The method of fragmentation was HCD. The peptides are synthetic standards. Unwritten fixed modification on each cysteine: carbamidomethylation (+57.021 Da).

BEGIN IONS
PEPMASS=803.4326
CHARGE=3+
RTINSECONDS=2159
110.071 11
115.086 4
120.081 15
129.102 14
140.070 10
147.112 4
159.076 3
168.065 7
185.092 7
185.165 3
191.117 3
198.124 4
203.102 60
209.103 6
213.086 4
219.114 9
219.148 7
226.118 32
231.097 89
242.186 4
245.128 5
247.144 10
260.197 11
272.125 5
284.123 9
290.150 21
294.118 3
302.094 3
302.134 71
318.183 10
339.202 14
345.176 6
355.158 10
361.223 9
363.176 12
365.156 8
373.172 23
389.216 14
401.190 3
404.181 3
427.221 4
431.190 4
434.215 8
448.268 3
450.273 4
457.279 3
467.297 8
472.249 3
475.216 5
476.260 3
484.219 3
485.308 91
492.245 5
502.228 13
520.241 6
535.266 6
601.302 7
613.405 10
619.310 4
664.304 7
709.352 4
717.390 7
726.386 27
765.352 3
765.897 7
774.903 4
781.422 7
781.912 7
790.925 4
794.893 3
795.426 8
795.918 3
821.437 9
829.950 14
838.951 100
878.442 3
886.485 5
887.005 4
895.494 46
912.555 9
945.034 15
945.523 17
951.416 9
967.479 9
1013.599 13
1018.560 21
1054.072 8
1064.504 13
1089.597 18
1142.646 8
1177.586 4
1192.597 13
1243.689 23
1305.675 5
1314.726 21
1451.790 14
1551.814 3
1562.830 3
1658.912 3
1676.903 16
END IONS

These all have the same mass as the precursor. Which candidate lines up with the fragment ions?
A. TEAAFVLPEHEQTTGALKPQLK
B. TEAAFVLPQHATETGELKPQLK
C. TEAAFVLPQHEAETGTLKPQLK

B: TEAAFVLPQHATETGELKPQLK. Compare the matched b and y ions: 16 for A, 23 for B and 19 for C.

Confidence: very high, 99%
Fragment assignments: 147.112 = y1, 260.197 = y2, 485.308 = y4, 613.405 = y5, 912.555 = y8, 1013.599 = y9, 1142.646 = y10, 1243.689 = y11, 1314.726 = y12, 1451.790 = y13, 726.386 = y13++, 1676.903 = y15, 838.951 = y15++, 895.494 = y16++, 945.034 = y17++, 1018.560 = y18++, 1054.072 = y19++, 1089.597 = y20++, 231.097 = b2, 302.134 = b3, 373.172 = b4, 520.241 = b5, 619.310 = b6, 129.102 = y1-H2O, 242.186 = y2-H2O, 467.297 = y4-H2O, 448.268 = y8-NH3++, 717.390 = y13-H2O++, 1562.830 = y14-NH3, 781.422 = y14-H2O++, 781.912 = y14-NH3++, 829.950 = y15-H2O++, 886.485 = y16-H2O++, 213.086 = b2-H2O, 284.123 = b3-H2O, 355.158 = b4-H2O, 502.228 = b5-H2O, 601.302 = b6-H2O, 203.102 = a2, 345.176 = a4, 492.245 = a5, 159.076 = TG internal, 191.117 = AF-CO internal, 198.124 = PQ-CO internal, 209.103 = HA internal, 219.114 = AF internal, 219.148 = FV-CO internal, 226.118 = PQ internal, 247.144 = FV internal, 272.125 = EAA internal, 290.150 = AAF internal, 318.183 = AFV internal, 339.202 = LPQ internal, 363.176 = PQH internal, 389.216 = AAFV internal, 434.215 = PQHA internal, 457.279 = FVLP internal, 476.260 = LPQH internal, 664.304 = PQHATE internal, 110.071 = Imm-H, 120.081 = Imm-F